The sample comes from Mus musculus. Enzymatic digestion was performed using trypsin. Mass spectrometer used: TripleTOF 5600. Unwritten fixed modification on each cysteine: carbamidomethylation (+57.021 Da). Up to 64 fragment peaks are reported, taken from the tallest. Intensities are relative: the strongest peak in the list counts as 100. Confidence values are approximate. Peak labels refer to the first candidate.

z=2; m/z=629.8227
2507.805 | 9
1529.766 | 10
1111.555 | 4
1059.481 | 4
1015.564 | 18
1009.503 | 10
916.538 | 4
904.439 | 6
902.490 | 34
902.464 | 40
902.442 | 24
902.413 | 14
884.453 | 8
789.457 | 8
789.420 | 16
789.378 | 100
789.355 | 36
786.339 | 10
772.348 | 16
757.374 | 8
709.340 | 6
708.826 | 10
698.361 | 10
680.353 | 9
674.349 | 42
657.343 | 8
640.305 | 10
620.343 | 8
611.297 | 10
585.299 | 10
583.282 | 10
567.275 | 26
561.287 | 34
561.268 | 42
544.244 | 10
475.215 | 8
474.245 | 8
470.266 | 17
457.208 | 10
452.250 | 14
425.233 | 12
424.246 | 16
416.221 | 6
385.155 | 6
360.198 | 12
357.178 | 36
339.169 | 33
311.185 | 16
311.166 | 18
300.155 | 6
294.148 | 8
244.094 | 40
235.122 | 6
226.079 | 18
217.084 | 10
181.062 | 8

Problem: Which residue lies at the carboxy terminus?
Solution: That is arginine (R).

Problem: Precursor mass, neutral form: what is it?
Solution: With 1.00728 as the proton mass, (m/z − 1.00728) × 2 = 1257.631 Da.

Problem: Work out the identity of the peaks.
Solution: 360.198 (y3 +ANR), 474.245 (y4 +N), 561.268 (y5 +S), 674.349 (y6 +L), 789.378 (y7 +D), 902.464 (y8 +I), 1015.564 (y9 +I), 244.094 (b2 +EN), 357.178 (b3 +I), 470.266 (b4 +I), 585.299 (b5 +D), 698.361 (b6 +L), 457.208 (y4-NH3), 544.244 (y5-NH3), 657.343 (y6-NH3), 772.348 (y7-NH3), 884.453 (y8-H2O), 226.079 (b2-H2O), 339.169 (b3-H2O), 452.250 (b4-H2O), 567.275 (b5-H2O), 680.353 (b6-H2O)

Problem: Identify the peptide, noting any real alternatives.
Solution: ENIIDLSNANR
How sure: confident

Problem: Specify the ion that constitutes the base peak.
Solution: At m/z 789.378 the ion is y7, which denotes the last 7 residues (DLSNANR), charge 1+.